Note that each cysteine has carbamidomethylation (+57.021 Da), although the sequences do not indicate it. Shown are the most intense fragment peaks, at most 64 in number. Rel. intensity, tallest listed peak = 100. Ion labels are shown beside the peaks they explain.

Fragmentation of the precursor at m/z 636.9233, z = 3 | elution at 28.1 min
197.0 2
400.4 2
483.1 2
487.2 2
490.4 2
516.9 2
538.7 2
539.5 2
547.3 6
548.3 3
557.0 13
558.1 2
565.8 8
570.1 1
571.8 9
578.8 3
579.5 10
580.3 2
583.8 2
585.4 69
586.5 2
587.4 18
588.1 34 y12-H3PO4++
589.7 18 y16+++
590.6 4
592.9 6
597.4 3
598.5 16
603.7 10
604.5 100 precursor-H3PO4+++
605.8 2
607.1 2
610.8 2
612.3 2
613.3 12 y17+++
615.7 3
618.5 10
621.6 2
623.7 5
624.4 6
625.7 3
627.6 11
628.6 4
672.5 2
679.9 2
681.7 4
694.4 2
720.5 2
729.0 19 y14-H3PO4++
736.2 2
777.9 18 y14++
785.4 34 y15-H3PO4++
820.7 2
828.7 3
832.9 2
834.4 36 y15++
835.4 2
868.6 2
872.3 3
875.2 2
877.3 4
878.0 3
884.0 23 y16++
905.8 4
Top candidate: AAVLS[Phospho]DSEDDAGNAS[Phospho]AKK
Confidence: tentative
Close rivals: AAVLS[Phospho]DS[Phospho]EDDAGNASAKK (speculative); AAVLSDS[Phospho]EDDAGNAS[Phospho]AKK (speculative)
The doubt is over which residue is modified.
From protein: Protein IWS1 homolog (Iws1, Q8C1D8) | Species: Mus musculus

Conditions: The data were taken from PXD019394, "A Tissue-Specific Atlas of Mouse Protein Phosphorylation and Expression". The sample was taken from Mus musculus. The sample: run type: fraction series; material: testis; extract: phosphopeptides, SCX-IMAC enrichment; fraction: 7. Cleaved with trypsin. Fragmentation by CID; spectra measured on LTQ Orbitrap. MS2 resolution: low (0.5 m/z tolerance).